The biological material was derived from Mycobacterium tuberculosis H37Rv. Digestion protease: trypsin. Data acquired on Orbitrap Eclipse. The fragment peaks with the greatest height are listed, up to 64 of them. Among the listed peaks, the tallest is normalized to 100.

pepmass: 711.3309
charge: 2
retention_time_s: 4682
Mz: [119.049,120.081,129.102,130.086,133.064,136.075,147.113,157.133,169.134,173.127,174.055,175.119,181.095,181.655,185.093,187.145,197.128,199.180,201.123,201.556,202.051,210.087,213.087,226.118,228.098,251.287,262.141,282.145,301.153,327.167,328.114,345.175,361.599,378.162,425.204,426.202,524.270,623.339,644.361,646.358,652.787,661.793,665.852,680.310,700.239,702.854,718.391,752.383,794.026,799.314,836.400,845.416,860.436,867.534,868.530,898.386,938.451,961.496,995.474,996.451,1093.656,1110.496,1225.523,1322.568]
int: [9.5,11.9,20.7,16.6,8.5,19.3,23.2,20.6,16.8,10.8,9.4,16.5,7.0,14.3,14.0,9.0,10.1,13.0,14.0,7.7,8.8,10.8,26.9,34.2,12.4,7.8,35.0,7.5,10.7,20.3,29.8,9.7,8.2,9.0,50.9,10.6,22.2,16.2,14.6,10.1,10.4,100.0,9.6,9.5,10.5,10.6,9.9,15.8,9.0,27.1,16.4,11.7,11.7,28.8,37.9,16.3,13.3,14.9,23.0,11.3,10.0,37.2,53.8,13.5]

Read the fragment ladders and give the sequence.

Charge 2+ and m/z 711.3309 put the neutral mass of the precursor at 1420.647 Da.

Here is the y series, read from the C-terminus and starting from water plus a proton (19.018):
y1 147.113: +128.095 = K
y2 262.141: +115.028 = D
y3 425.204: +163.063 = Y
y4 524.270: +99.066 = V
y5 623.339: +99.069 = V
y6 752.383: +129.044 = E
y 938.451: +186.068 = a gap that fits W, or A + D, or E + G (order open)
y 995.474: +57.023 = G
y 1110.496: +115.022 = D
y 1225.523: +115.027 = D
y 1322.568: +97.045 = P
Step from the final y ion to the whole peptide (MH+): 99.09 = V

Series: b; read from: N-terminus; start: a proton (1.007):
b2 197.128: +196.121 = a gap that fits P + V (order open)
b 799.314: +602.186 = a gap (residues unknown)
b 898.386: +99.072 = V

From these steps alone: VPDDG<gap 186.068>EVVYDK.

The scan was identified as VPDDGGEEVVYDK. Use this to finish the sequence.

Gap 186.068 -> GE (186.064)
Its calculated mass is 1420.636 Da, and the precursor gives 1420.647.

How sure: probable
Labelled peaks: y1-H2O = 129.102, y1-NH3 = 130.086, Imm-Y = 136.075, y1 = 147.113, a2 = 169.134, PD-CO internal = 185.093, b2 = 197.128, PD internal = 213.087, y2 = 262.141, PDD internal = 328.114, y3 = 425.204, y4 = 524.270, y5 = 623.339, y12-H2O++ = 652.787, y12++ = 661.793, y6 = 752.383, b8 = 799.314, b9 = 898.386, y8 = 938.451, y9 = 995.474, y10 = 1110.496, y11 = 1225.523, y12 = 1322.568